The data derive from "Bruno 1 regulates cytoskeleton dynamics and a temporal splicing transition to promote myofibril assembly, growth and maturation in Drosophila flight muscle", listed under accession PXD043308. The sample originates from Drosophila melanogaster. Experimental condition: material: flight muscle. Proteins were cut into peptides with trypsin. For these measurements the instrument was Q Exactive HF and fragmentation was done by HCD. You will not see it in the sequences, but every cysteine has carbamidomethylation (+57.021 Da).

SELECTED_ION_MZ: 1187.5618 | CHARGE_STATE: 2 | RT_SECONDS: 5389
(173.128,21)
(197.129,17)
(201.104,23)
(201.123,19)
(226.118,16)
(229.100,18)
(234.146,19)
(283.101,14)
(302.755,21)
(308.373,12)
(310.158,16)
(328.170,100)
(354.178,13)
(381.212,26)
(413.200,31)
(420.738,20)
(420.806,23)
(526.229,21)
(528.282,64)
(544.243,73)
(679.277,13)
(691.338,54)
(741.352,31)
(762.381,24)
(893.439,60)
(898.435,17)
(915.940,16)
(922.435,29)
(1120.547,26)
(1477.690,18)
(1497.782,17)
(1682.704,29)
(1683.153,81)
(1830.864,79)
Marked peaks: 234.146: y2 +SK, 381.212: y3 +F, 528.282: y4 +F, 691.338: y5 +Y, 762.381: y6 +A, 893.439: y7 +M, 1120.547: y9 +NL, 1477.690: y12 +LED, 1830.864: y15 +PQQ, 915.940: y15++, 229.100: b2 +MP, 328.170: b3 +V, 544.243: b5 +TD, 310.158: b3-H2O, 526.229: b5-H2O, 201.104: a2, 173.128: internal VT-CO, 197.129: internal PV, 201.123: internal VT, 226.118: internal PQ, 354.178: internal PQQ, 413.200: internal PVTD
Plausible peptides:
* MPVTDPQQLEDNLMAYFFSK	99%
Formula: C107H160N24O33S2
Calculated monoisotopic mass: 2373.1021 Da
Share of listed intensity explained: 71%
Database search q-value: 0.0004